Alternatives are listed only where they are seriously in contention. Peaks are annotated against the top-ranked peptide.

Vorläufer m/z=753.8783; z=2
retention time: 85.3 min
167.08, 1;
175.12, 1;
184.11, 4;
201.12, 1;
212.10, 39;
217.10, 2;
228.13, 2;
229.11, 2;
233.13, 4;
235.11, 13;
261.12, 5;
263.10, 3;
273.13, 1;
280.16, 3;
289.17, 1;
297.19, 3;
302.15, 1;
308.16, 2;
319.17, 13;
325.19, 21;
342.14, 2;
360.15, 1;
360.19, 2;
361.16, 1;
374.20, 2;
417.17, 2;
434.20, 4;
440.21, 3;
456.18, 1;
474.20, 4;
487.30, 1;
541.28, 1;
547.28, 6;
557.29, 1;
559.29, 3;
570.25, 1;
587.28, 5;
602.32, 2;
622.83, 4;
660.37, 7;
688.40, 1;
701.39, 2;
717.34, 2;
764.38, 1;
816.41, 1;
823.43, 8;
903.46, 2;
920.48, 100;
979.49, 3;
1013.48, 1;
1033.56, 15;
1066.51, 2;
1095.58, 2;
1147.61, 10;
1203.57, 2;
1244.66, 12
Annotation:
  175.12 y1
  319.17 y3
  434.20 y4
  547.28 y5
  660.37 y6
  823.43 y7
  920.48 y8
  1033.56 y9
  1147.61 y10
  1244.66 y11
  622.83 y11++
  263.10 b2
  474.20 b4
  587.28 b5
  302.15 y3-NH3
  417.17 y4-NH3
  903.46 y8-NH3
  342.14 b3-H2O
  570.25 b5-NH3
  235.11 a2
  559.29 a5
  184.11 int PN-CO
  212.10 int PN
  233.13 int PY-CO
  261.12 int PY
  325.19 int PNL
  374.20 int LPY
  602.32 int PYLID
Best match: DFPNLPYLIDGSR
Conf.: secure
Molecular formula: C69H103N17O21
Theoretical neutral mass: 1505.7514 Da
Mass error: -6.2 ppm
Intensity explained: 86%
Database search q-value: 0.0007
Neutral mass: 1505.742 Da
Peptide ends: one end was not made by the enzyme
Stretches of unproven order: D1-F2, G11-S12

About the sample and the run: This sample is of Rattus norvegicus origin. Experimental condition: strain: Sprague-Dawley; material: liver tissue. The digest was prepared with trypsin. The instrument was impact II.